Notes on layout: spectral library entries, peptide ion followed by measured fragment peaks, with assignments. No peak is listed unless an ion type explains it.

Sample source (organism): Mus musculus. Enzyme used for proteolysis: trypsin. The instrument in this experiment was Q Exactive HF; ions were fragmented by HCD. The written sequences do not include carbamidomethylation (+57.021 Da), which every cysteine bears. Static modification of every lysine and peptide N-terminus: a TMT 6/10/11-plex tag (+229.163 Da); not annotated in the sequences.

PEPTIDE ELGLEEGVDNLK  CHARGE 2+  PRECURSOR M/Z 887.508
230.170	100	cleaved tag
331.217	30	a1
359.212	47	b1
376.275	29	y1
472.297	15	b2
489.360	6	y2
529.318	24	b3
603.402	26	y3
614.407	5	a4
642.402	16	b4
718.431	4	y4
771.445	15	b5
874.520	7	y6
900.487	5	b6
939.500	3	b7-18
957.509	5	b7
1003.559	6	y7
1171.605	4	b9
Assignment confidence: almost certain

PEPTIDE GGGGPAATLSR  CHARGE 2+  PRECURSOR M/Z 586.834
155.082	7	internal GP
158.092	33	y1-17
175.119	93	y1
230.170	93	cleaved tag
240.135	7	internal PAA
245.125	36	y2-17
262.151	25	y2
287.192	16	b1
358.208	7	y7^2
375.235	7	y3
430.262	6	a4
458.256	65	b4
476.282	9	y4
598.351	31	a6
626.346	100	b6
669.389	24	a7
697.383	49	b7
715.410	9	y7
770.436	7	a8
780.421	21	b8-18
798.430	43	b8
886.473	16	y10
Assignment confidence: almost certain

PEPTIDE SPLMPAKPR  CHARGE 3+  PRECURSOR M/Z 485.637
158.092	7	y1-17
175.119	20	y1
183.149	32	internal PL-28
211.144	36	internal PL
230.170	100	cleaved tag
255.145	16	y2-17
272.172	18	y2
289.207	20	a1
317.202	58	b1
399.264	13	y5^2
429.302	9	internal AK
499.344	27	a3
526.355	25	internal PAK
527.339	63	b3
569.852	16	y8^2
592.367	6	b7^2
630.384	8	a4
657.396	7	internal MPAK
658.380	25	b4
700.467	6	y4
780.494	17	y5-17
797.520	64	y5
928.560	15	y6
1041.646	7	y7
Assignment confidence: almost certain